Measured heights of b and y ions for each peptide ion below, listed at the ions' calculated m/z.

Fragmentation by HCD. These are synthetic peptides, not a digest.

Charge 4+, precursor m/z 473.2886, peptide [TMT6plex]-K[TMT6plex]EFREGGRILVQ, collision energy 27
147.076/474 [y1] 246.145/84 [y2] 294.218/63 [b1++] 340.552/211 [b4+++]
358.739/1000 [b2++] 383.566/126 [b5+++] 432.273/63 [b3++] 549.003/158 [b10+++]
582.026/347 [b11+++] 587.838/800 [y10++] 742.457/42 [y7] 871.500/63 [y8]

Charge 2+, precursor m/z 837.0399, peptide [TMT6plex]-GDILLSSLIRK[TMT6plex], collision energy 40
287.192/90 [b1] 376.276/390 [y1] 402.219/1000 [b2] 423.292/10 [y5++]
515.303/330 [b3] 523.350/20 [y7++] 532.377/50 [y2] 579.892/20 [y8++]
628.387/440 [b4] 636.434/170 [y9++] 645.461/40 [y3] 649.406/60 [b10++]
693.948/10 [y10++] 741.471/210 [b5] 845.577/80 [y5] 932.609/210 [y6]
1045.693/220 [y7] 1158.777/250 [y8] 1271.861/330 [y9] 1297.804/40 [b10]
1386.888/50 [y10]

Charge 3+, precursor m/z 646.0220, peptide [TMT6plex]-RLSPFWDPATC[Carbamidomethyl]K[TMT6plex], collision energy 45
193.639/230 [b1++] 250.181/20 [b2++] 268.657/70 [y2++] 293.697/160 [b3++]
319.181/30 [y3++] 342.224/110 [b4++] 376.276/1000 [y1] 386.271/400 [b1]
403.226/30 [y5++] 415.758/250 [b5++] 499.355/70 [b2] 508.798/90 [b6++]
536.306/850 [y2] 566.311/570 [b7++] 586.387/110 [b3] 637.354/920 [y3]
683.440/120 [b4] 708.391/580 [y4] 805.444/650 [y5] 830.509/390 [b5]
920.471/40 [y6] 1016.588/70 [b6] 1131.615/380 [b7]

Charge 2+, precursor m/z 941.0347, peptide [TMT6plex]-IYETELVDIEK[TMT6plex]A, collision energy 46
343.254/1000 [b1] 447.313/310 [y2] 506.318/400 [b2] 576.355/190 [y3]
635.360/720 [b3] 689.440/200 [y4] 736.408/380 [b4] 865.450/820 [b5]
903.535/80 [y6] 978.535/300 [b6] 1077.603/110 [b7] 1192.630/180 [b8]

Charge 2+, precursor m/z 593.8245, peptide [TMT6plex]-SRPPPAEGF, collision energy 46
166.086/903 [y1] 223.108/323 [y2] 317.202/161 [b1] 334.208/258 [b4++]
382.734/419 [b5++] 418.253/129 [b6++] 473.303/290 [b2] 482.774/97 [b7++]
511.285/65 [b8++] 520.240/161 [y5] 617.293/1000 [y6] 714.346/548 [y7]
835.499/65 [b6]

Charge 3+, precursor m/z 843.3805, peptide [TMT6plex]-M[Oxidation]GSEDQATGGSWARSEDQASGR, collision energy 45
175.119/400 [y1] 232.140/130 [y2] 319.172/130 [y3] 377.206/50 [b1]
390.210/180 [y4] 434.227/30 [b2] 503.239/20 [y9++] 518.268/1000 [y5]
521.259/40 [b3] 538.758/20 [y10++] 631.797/60 [y11++] 633.295/190 [y6]
650.302/70 [b4] 675.313/40 [y12++] 703.824/20 [y13++] 732.335/140 [y14++]
762.338/100 [y7] 765.329/90 [b5] 782.859/40 [y15++] 818.377/60 [y16++]
849.370/340 [y8] 882.406/310 [y17++] 893.387/40 [b6] 939.920/40 [y18++]
964.424/20 [b7] 1004.441/80 [y19++] 1047.957/30 [y20++] 1076.468/100 [y21++]

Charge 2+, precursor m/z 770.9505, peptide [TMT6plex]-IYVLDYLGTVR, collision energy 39
175.119/570 [y1] 274.187/90 [y2] 343.254/850 [b1] 375.235/40 [y3]
432.257/90 [y4] 506.318/510 [b2] 545.341/60 [y5] 605.386/350 [b3]
708.404/1000 [y6] 718.470/120 [b4] 823.431/120 [y7] 833.497/650 [b5]
936.515/150 [y8] 996.560/200 [b6] 1035.583/130 [y9] 1109.644/60 [b7]
1166.666/50 [b8] 1198.647/310 [y10] 1267.714/20 [b9]

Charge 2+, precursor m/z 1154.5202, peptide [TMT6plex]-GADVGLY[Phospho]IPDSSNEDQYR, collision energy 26
175.119/170 [y1] 287.192/60 [b1] 338.182/50 [y2] 358.229/140 [b2]
466.241/650 [y3] 473.256/1000 [b3] 572.324/450 [b4] 581.268/110 [y4]
629.346/140 [b5] 742.430/220 [b6] 824.353/60 [y6] 911.385/90 [y7]
985.459/240 [b7] 998.417/790 [y8] 1098.543/650 [b8] 1210.497/550 [y10]
1310.623/460 [b10] 1323.581/130 [y11] 1566.611/80 [y12] 1727.773/40 [b14]
1736.716/160 [y14] 1835.785/200 [y15] 1842.800/120 [b15]

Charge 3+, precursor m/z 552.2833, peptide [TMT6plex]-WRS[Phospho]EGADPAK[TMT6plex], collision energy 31
272.686/100 [y3++] 286.679/60 [b2++] 330.200/20 [y4++] 370.178/70 [b3++]
376.276/240 [y1] 416.250/20 [b1] 434.699/20 [b4++] 447.313/100 [y2]
458.750/30 [y7++] 463.210/90 [b5++] 498.729/100 [b6++] 544.366/1000 [y3]
556.242/650 [b7++] 659.393/50 [y4] 730.430/10 [y5] 787.451/30 [y6]
916.494/30 [y7] 1111.477/10 [b7]

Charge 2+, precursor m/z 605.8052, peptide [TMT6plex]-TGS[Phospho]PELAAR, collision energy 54
175.119/1000 [y1] 246.156/130 [y2] 317.193/120 [y3] 331.218/320 [b1]
388.239/250 [b2] 430.277/230 [y4] 559.320/20 [y5] 656.373/120 [y6]